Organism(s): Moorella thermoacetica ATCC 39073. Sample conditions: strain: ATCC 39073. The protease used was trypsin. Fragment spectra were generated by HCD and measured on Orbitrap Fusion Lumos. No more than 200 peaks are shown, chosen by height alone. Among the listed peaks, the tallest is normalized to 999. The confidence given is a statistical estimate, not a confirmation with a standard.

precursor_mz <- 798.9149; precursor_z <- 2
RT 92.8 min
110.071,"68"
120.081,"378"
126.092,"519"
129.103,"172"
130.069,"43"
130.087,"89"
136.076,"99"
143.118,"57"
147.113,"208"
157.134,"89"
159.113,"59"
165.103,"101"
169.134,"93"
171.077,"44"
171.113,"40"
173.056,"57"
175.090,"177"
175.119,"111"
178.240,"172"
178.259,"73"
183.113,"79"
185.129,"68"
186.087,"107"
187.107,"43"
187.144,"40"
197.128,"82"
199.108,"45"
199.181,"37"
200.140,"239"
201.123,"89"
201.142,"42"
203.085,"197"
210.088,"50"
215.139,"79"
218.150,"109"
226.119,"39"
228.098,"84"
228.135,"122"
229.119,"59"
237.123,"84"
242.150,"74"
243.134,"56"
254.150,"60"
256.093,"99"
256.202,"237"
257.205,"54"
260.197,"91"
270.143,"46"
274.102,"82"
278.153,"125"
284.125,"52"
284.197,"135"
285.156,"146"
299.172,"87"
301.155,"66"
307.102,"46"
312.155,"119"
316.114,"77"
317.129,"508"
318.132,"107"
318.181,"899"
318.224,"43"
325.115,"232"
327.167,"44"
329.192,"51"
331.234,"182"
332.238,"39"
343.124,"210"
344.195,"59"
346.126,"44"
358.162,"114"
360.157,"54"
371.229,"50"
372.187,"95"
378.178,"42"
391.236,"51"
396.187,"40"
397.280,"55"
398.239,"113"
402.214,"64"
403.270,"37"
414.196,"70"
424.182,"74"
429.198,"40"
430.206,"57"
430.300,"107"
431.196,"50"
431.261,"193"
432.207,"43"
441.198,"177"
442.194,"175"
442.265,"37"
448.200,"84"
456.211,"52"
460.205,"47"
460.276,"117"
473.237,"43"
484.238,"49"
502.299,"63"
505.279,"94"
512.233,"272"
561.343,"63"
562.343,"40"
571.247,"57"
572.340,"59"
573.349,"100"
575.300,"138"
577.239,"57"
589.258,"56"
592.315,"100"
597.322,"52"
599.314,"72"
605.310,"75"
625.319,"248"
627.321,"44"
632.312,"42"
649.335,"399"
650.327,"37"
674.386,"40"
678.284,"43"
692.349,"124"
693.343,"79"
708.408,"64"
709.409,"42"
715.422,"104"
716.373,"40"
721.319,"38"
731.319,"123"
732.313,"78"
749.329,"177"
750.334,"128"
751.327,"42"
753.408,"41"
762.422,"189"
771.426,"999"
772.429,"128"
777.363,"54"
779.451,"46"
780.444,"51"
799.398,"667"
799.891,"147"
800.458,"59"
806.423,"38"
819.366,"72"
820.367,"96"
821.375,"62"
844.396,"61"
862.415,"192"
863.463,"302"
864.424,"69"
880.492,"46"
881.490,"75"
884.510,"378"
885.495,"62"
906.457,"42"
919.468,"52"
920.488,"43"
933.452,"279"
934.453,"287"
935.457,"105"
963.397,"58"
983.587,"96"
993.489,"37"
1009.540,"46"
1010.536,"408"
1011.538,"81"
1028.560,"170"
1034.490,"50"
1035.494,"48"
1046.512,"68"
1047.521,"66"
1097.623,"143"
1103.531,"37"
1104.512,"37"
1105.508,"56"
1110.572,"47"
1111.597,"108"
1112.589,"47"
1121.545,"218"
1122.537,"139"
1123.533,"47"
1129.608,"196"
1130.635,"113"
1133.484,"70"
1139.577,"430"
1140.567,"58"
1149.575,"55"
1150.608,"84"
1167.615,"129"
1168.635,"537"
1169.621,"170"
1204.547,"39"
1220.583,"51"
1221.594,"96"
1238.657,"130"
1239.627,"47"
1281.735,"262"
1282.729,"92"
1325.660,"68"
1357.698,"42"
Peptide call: MANLGTETAFMVLAK
Assignment confidence: high, 90%
Elemental formula: C70H117N17O21S2 | Precursor mass error: +6.3 ppm | Explained intensity: 17% | Backbone bonds with an ion: 12 of 14 | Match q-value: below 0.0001
Peak annotations: 120.081: F immonium | 129.103: y1-H2O | 130.087: y1-NH3 | 147.113: y1 | 175.090: a2 | 200.140: y2-H2O | 201.123: y2-NH3 | 201.142: y2-H2O iso1 | 203.085: b2 | 218.150: y2 | 317.129: b3 | 318.132: b3 iso1 | 331.234: y3 | 332.238: y3 iso1 | 402.214: a4 | 430.206: b4 | 430.300: y4 | 505.279: y9 2+ | 561.343: y5 | 562.343: y5 iso1 | 571.247: b6-NH3 | 575.300: y11-H2O 2+ | 708.408: y6 | 709.409: y6 iso1 | 762.422: y7-NH3 | 779.451: y7 | 863.463: y8-NH3 | 880.492: y8 | 1009.540: y9 | 1167.615: y11
Probably co-isolated: FYHETAIAIQVSDNLSSEELK, charge 3, m/z 798.73; its peaks: 260.197: y2 | 448.200: b3 | 577.239: b4 | 678.284: b5 | 692.349: y6 | 749.329: b6 | 862.415: b7 | 919.468: y8 | 933.452: b8